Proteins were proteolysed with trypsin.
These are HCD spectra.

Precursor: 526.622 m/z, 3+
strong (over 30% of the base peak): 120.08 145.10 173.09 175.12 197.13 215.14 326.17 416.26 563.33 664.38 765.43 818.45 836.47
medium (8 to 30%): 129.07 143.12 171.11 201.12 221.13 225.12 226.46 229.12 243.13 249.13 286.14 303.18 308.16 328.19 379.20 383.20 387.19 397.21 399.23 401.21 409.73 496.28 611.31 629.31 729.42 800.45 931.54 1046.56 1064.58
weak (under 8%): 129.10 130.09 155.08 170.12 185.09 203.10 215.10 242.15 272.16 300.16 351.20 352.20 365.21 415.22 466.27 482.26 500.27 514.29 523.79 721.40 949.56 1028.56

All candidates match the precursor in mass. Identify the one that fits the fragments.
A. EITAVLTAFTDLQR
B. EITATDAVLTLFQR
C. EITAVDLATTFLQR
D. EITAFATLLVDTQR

Option C. Count the b and y ions that match: 7 for A, 6 for B, 13 for C and 4 for D.

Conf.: 0.99
Assigned peaks:
* 120.08 = imm F
* 143.12 = int. AV-CO
* 145.10 = int. TA-CO
* 155.08 = int. TA-H2O
* 171.11 = int. AV
* 173.09 = int. TA
* 175.12 = y1+
* 185.09 = int. TT-H2O
* 201.12 = int. DL-CO
* 203.10 = int. TT
* 215.10 = int. VD
* 215.14 = a2+
* 221.13 = int. TF-CO
* 225.12 = b2-H2O+
* 229.12 = int. DL
* 242.15 = int. LQ
* 243.13 = b2+
* 249.13 = int. TF
* 272.16 = int. TAV
* 300.16 = int. DLA
* 303.18 = y2+
* 326.17 = b3-H2O+
* 328.19 = int. VDL
* 387.19 = int. TAVD
* 397.21 = b4-H2O+
* 399.23 = y3-NH3+
* 401.21 = int. DLAT
* 409.73 = y7-H2O++
* 415.22 = b4+
* 416.26 = y3+
* 466.27 = y8-H2O++
* 496.28 = b5-H2O+
* 514.29 = b5+
* 523.79 = y9-H2O++
* 563.33 = y4+
* 611.31 = b6-H2O+
* 629.31 = b6+
* 664.38 = y5+
* 765.43 = y6+
* 818.45 = y7-H2O+
* 836.47 = y7+
* 931.54 = y8-H2O+
* 949.56 = y8+
* 1046.56 = y9-H2O+
* 1064.58 = y9+